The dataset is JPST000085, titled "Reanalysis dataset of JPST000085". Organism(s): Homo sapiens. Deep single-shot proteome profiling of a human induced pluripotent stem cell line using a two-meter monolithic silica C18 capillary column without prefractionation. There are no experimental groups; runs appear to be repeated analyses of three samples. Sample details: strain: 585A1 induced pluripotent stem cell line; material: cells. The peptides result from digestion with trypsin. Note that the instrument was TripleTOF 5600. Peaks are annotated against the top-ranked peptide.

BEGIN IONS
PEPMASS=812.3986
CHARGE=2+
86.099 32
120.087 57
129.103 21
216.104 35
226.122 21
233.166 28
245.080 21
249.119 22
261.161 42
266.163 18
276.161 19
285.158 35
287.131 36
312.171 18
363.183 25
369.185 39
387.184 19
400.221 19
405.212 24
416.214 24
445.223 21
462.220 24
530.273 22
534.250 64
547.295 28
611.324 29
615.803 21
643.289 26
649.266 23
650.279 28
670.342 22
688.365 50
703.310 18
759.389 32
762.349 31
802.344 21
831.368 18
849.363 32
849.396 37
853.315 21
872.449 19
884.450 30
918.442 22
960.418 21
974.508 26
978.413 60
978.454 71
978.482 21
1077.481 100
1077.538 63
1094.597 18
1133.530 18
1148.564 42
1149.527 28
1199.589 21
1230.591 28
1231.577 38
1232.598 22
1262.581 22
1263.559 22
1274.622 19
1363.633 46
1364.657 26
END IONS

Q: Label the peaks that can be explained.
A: 1077.481 y9, 534.250 y4, 978.413 y8, 1363.633 y12, 261.161 b2, 849.396 y7, 285.158 internal NAV, 86.099 L/I immonium, 762.349 y6, 547.295 b5, 233.166 a2, 649.266 y5, 530.273 b5-NH3, 1262.581 y11, 960.418 y8-H2O, 129.103 y1-H2O, 387.184 y3-H2O, 276.161 y2, 831.368 y7-H2O

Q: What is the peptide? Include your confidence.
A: LFTNAVESLDEEEK
Posterior probability: 90%

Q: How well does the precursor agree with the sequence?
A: Theory gives m/z 812.3910; the error is then +9.3 ppm.

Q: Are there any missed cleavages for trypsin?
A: None.

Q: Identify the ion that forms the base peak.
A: The signal at m/z 1077.481 corresponds to y9, namely the last 9 residues (VESLDEEEK), charge 1+.